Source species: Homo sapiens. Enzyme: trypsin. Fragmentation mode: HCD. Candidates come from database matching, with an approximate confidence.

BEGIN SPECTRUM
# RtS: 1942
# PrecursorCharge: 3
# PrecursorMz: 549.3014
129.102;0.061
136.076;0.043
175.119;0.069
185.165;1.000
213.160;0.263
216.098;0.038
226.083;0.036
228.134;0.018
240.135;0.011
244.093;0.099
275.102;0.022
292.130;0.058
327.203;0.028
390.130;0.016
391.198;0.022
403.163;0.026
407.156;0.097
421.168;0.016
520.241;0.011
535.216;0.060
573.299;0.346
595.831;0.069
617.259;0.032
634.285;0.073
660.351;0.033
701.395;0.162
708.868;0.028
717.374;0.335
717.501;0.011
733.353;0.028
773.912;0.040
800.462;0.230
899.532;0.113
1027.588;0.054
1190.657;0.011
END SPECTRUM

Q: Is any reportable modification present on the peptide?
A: Yes. What should be reported: deamidation on Q4.

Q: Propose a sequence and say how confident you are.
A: VINQ(+0.98)YQVVKPTAER
Confidence: 0.98

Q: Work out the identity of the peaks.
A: 136.08 [imm(Y)], 175.12 [y1], 185.17 [a2], 213.16 [b2], 216.10 [int NQ(+0.98)-28], 228.13 [int IN], 244.09 [int NQ(+0.98)], 292.13 [int YQ], 327.20 [b3], 391.20 [int YQV], 407.16 [int NQ(+0.98)Y], 520.24 [int INQ(+0.98)Y], 535.22 [int NQ(+0.98)YQ], 573.30 [y5], 595.83 [y10^2], 660.35 [y11^2], 701.40 [y6], 717.37 [y12^2], 773.91 [y13^2], 800.46 [y7], 899.53 [y8], 1027.59 [y9], 1190.66 [y10]

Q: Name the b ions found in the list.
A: b2 and b3.

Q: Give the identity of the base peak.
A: At m/z 185.165 the ion is a2, which denotes the first 2 residues (VI), charge 1+, minus CO.